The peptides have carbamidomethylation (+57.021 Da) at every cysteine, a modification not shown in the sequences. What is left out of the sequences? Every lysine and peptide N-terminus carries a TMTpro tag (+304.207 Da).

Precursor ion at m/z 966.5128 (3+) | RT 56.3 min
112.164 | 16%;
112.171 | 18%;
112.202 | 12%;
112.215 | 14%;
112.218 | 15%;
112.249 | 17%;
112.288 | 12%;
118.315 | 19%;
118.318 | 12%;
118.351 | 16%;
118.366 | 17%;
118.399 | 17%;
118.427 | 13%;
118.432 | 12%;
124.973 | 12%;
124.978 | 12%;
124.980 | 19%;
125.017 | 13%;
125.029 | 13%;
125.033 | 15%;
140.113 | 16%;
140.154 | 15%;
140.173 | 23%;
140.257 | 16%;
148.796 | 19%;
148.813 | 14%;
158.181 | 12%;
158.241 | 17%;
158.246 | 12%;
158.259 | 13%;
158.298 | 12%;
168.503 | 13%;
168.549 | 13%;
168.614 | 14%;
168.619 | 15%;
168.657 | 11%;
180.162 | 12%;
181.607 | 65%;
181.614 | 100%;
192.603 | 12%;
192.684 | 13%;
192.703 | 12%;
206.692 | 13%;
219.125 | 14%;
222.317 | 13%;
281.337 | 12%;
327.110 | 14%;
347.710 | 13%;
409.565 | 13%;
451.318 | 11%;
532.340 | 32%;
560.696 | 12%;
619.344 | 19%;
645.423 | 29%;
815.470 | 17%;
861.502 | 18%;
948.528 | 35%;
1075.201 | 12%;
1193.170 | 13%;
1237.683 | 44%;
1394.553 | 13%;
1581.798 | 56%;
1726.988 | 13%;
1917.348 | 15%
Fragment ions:
815.470	y7
1237.683	y11
619.344	y11++
1581.798	y14 +PSC
532.340	b2 +VQ
645.423	b3 +L
861.502	b5 +SE
948.528	b6 +S
Best match: VQLSESPASLPSCPPVETALINQR
Probability: 90%
Also possible: -
PTMs: only the fixed ones; Chemical formula: C119[13C]7H210N32[15N]2O41S; Intensity explained: 21%; Cleavages seen: 7 of 23; Source protein: Isoform 2 of Autophagy-related protein 2 homolog A (ATG2A, Q2TAZ0-3); Location: 1260-1283; Neutral mass: 2896.517 Da

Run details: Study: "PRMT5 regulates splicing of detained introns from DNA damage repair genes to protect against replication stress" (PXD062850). The sample was sourced from Homo sapiens. Sample conditions: material: Merkel cell carcinoma cells. Enzymatic digestion was performed using trypsin. The fragmentation method was HCD, and the measurements were made on Orbitrap Eclipse.